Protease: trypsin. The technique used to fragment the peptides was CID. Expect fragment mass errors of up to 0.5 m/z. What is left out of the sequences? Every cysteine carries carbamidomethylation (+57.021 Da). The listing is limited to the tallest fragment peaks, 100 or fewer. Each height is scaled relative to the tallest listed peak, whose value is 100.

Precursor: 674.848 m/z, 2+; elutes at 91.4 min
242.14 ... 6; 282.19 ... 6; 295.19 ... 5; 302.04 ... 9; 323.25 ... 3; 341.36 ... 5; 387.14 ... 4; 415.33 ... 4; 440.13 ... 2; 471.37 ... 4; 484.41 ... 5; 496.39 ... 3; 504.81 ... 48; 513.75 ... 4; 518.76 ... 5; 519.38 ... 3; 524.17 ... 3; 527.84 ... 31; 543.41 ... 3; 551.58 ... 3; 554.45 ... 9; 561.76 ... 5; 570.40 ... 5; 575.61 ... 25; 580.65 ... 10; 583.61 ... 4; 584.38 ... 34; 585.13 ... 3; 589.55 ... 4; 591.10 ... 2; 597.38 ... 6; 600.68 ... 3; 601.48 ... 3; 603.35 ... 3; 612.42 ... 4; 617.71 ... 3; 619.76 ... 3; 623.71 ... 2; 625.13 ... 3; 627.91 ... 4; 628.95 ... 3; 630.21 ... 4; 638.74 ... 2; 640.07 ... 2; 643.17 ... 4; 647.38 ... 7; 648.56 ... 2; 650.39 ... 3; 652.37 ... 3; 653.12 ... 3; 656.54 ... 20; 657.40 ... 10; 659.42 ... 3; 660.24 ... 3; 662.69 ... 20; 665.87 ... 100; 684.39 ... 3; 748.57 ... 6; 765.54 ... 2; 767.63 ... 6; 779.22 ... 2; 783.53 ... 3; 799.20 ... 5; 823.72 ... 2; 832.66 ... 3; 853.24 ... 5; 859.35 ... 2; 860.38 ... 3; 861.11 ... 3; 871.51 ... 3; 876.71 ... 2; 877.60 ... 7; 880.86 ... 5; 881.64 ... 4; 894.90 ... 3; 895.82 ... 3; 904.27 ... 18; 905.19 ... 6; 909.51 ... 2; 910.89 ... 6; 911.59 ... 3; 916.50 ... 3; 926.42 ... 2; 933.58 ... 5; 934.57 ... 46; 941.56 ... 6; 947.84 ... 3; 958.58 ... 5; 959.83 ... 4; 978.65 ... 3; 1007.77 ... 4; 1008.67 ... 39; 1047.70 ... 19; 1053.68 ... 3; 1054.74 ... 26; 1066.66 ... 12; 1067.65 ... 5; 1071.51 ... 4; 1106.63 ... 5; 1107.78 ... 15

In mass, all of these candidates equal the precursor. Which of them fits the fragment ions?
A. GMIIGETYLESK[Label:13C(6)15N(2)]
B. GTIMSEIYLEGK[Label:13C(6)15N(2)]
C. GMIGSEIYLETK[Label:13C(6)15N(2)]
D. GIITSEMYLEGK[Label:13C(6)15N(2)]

A
Matched b and y ions by option: 14 for A, 6 for B, 5 for C and 8 for D.

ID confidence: 0.99
Identified fragments: 242.14: y2; 302.04: b3; 415.33: b4; 484.41: y4; 601.48: b6; 647.38: y5; 648.56: y5 M+1; 665.87: parent-H2O^2+; 748.57: y6; 877.60: y7; 934.57: y8; 978.65: b9; 1047.70: y9; 1107.78: b10